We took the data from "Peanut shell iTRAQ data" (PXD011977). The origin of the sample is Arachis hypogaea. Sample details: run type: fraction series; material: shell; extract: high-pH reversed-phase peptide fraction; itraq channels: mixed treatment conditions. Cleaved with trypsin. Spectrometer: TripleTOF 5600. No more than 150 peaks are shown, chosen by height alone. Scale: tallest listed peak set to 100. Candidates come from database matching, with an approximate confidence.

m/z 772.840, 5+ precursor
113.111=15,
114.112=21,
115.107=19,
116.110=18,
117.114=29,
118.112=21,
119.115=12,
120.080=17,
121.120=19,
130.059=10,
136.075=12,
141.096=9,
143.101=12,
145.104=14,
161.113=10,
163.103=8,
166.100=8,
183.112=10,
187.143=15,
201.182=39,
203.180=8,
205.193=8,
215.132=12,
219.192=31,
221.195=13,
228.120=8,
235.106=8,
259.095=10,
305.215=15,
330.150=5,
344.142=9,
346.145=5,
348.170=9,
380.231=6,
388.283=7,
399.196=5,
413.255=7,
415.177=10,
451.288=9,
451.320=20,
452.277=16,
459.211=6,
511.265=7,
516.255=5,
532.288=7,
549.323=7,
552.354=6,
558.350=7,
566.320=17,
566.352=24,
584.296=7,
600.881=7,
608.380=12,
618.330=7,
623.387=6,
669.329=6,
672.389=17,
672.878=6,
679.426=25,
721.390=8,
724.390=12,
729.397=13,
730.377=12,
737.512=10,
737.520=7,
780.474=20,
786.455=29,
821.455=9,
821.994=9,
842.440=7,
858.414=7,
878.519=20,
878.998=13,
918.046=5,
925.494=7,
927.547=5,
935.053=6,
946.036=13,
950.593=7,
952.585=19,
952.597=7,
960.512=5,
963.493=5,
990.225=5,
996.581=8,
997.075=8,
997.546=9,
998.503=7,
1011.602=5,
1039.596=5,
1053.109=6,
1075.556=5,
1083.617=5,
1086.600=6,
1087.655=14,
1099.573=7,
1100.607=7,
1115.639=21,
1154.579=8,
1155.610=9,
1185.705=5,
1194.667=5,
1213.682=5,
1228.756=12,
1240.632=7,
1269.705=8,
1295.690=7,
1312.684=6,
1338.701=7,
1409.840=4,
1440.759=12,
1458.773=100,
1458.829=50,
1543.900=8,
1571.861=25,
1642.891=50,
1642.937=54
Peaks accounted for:
451.32  y1
566.35  y2
679.43  y3
780.47  y4
950.59  y6
946.04  y15++
996.58  y16++
1053.11  y17++
737.51  b1
952.60  b3
1228.76  b5
672.39  b6++
1458.83  b7
1571.86  b8
786.46  b8++
1642.94  b9
878.52  b10++
935.05  b11++
549.32  y2-NH3
721.39  b7-NH3++
1543.90  a8
136.08  imm(Y)
305.22  cleaved tag
113.11  reporter ion
114.11  reporter ion
115.11  reporter ion
116.11  reporter ion
117.11  reporter ion
118.11  reporter ion
119.12  reporter ion
121.12  reporter ion
997.08  y16++ isotope
Likeliest peptide: [iTRAQ8plex]-K[iTRAQ8plex]SQYLDDIAILTGGTVIREEVGLTLDK[iTRAQ8plex] (very strong)
Mods: an iTRAQ 8-plex tag on the N-terminus, an iTRAQ 8-plex tag on K1 and an iTRAQ 8-plex tag on K27; Calculated mass: 3859.2074 Da; Intensity explained: 38%; Bond coverage: 15 of 26; Measured neutral mass: 3859.164 Da